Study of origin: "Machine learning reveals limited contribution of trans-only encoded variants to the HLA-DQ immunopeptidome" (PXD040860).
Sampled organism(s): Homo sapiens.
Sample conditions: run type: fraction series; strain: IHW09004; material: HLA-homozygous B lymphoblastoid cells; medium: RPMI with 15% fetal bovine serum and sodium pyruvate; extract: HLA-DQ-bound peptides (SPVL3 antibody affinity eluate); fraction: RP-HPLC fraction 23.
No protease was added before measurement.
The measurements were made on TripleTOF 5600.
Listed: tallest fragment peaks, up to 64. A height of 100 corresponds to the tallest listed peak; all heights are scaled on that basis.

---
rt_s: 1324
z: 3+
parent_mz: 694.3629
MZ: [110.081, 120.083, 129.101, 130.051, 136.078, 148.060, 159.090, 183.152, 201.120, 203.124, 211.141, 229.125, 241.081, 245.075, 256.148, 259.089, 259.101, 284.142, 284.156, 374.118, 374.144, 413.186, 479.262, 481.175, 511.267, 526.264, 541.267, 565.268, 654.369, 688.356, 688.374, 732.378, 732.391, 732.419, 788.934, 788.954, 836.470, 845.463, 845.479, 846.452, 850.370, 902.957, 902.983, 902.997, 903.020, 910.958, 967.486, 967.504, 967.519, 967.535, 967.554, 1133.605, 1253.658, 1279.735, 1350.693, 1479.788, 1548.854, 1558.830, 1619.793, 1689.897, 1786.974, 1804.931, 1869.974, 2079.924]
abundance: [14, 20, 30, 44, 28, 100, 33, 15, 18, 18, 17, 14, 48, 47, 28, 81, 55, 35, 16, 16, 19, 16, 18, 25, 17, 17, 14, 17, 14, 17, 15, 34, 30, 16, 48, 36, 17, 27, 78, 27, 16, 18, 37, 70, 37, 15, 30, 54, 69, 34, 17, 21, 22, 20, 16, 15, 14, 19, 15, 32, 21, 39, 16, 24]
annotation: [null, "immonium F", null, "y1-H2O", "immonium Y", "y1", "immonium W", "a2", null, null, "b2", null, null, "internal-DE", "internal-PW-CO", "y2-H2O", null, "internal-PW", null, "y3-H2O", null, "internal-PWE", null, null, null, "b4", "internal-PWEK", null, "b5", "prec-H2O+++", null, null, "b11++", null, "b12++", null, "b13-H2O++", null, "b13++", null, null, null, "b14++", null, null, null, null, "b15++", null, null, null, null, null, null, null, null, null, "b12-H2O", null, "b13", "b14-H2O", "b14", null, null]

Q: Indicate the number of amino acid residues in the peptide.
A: Length: 16 residues.

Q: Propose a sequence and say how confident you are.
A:
- LPWEKKKYFQDLLDEE | 0.99

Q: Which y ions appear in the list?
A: y1.

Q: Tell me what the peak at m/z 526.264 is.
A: m/z 526.264 is identified as b4, representing the first 4 residues (LPWE), charge 1+.

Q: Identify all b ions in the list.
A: b2, b4, b5, b11, b12, b13, b14 and b15.